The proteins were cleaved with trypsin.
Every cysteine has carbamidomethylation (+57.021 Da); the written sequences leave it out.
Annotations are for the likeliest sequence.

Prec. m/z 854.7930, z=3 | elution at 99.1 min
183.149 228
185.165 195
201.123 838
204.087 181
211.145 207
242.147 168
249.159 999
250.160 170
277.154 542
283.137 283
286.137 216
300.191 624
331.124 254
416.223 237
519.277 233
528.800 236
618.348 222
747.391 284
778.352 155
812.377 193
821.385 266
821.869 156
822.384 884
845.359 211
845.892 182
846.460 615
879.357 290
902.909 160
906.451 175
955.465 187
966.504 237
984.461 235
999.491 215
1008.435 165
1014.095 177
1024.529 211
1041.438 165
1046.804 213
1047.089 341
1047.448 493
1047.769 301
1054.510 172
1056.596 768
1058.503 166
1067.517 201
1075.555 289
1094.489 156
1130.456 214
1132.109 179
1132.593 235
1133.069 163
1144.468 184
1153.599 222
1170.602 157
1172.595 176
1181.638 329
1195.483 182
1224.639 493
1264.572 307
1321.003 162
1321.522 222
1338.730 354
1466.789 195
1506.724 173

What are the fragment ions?
y5 (519.277); y6 (618.348); y7 (747.391); y8 (846.460); y10 (1056.596); y10(2+) (528.800); y13 (1338.730); y15 (1466.789); y19(2+) (966.504); y21(2+) (1075.555); y22(2+) (1132.109); y23(2+) (1181.638); b2 (201.123); b3 (300.191); b11 (1153.599); b12 (1224.639)

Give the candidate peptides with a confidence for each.
- TVVISMSQHLGAPANPIVEVGDTVK 0.99

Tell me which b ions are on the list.
b2, b3, b11 and b12.

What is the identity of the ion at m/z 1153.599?
Identity of m/z 1153.599: b11 - the first 11 residues (TVVISMSQHLG), charge 1+.